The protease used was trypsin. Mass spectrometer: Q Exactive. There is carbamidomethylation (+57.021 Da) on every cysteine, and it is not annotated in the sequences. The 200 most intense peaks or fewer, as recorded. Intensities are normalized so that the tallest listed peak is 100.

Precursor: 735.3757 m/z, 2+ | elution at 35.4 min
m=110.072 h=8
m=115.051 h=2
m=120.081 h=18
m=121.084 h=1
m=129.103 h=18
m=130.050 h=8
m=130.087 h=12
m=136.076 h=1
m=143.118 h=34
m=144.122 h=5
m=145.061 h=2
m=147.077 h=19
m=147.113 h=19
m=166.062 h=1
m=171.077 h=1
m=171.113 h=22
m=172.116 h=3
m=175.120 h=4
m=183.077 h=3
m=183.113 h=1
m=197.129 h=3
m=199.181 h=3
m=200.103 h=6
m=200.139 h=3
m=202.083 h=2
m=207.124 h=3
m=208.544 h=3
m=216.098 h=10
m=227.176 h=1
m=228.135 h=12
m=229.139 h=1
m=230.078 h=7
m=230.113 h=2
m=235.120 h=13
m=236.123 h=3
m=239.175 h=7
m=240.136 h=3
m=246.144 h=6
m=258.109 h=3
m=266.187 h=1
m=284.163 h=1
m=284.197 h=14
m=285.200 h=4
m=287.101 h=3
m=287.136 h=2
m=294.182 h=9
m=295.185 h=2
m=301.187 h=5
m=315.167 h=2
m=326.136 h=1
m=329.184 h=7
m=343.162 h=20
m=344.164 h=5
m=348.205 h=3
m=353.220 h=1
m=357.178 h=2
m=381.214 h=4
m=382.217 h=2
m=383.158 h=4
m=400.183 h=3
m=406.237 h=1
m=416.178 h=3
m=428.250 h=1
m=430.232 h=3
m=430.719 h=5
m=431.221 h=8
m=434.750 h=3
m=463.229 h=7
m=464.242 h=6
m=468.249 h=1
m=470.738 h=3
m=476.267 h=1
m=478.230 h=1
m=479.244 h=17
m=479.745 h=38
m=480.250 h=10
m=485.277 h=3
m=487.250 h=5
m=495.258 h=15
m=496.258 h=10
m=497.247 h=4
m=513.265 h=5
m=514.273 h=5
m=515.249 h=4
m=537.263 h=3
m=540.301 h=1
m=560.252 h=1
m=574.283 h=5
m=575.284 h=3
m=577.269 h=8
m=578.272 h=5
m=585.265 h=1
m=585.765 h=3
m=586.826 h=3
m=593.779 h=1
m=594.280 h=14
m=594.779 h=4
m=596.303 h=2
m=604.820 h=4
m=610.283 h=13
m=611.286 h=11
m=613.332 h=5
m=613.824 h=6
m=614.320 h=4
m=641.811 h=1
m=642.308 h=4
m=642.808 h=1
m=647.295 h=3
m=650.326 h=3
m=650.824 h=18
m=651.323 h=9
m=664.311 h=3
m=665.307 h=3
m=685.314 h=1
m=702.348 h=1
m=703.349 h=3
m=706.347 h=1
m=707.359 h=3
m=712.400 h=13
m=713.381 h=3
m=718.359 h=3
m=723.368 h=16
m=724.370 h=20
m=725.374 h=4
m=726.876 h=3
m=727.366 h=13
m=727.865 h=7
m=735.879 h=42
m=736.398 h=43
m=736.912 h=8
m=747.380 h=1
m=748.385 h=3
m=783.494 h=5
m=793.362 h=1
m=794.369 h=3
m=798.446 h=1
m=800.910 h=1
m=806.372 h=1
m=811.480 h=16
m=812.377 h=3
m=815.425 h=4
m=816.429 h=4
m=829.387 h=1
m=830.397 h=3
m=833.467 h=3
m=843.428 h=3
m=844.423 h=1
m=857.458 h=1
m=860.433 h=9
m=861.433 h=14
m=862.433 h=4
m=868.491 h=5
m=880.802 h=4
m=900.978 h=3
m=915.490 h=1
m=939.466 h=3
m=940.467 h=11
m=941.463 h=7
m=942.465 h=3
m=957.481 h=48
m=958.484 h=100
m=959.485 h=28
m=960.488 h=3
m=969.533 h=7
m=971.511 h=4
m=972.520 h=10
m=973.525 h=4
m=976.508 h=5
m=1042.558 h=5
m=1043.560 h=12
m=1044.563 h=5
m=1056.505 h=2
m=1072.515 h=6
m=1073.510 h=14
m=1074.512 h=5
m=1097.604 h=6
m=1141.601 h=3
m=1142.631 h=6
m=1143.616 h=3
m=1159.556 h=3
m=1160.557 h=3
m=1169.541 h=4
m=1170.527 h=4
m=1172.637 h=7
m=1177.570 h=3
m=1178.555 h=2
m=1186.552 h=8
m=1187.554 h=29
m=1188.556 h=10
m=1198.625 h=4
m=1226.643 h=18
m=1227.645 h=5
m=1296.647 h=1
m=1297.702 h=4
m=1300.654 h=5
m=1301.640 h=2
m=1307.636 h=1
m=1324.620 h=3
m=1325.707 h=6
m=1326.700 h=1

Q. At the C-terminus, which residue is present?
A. Lysine, symbol K.

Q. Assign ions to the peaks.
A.
mz,ion
147.113,y1 +K
294.182,y2 +F
381.214,y3 +S
495.258,y4 +N
610.283,y5 +D
723.368,y6 +L
860.433,y7 +H
430.719,y7(2+)
957.481,y8 +P
479.244,y8(2+)
1072.515,y9 +D
1186.552,y10 +N
593.779,y10(2+)
650.326,y11(2+) +I
171.113,b2 +GL
284.197,b3 +I
513.265,b5 +ND
747.380,b7 +PH
129.103,y1-H2O
130.087,y1-NH3
478.230,y4-NH3
706.347,y6-NH3
939.466,y8-H2O
585.265,y10-NH3(2+)
641.811,y11-NH3(2+)
266.187,b3-H2O
143.118,a2
343.162,int(IND)
348.205,int(PHL)
463.229,int(DPHL)
664.311,int(PHLDNS)
110.072,imm. H
120.081,imm. F
121.084,imm. F iso1
144.122,a2 iso1
172.116,b2 iso1
285.200,b3 iso1
295.185,y2 iso1
344.164,int(IND) iso1
496.258,y4 iso1
611.286,y5 iso1

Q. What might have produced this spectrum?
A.
* GLINDPHLDNSFK | firm, 99%

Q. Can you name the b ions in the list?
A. b2, b3, b5 and b7.

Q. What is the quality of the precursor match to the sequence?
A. Computed m/z 735.3728, giving +3.9 ppm error.

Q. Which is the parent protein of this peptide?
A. Phospho-2-dehydro-3-deoxyheptonate aldolase (DM43_2556, A0AA88Z5R1, Burkholderia cepacia), residues 107 to 119 (shared; other genes: 11).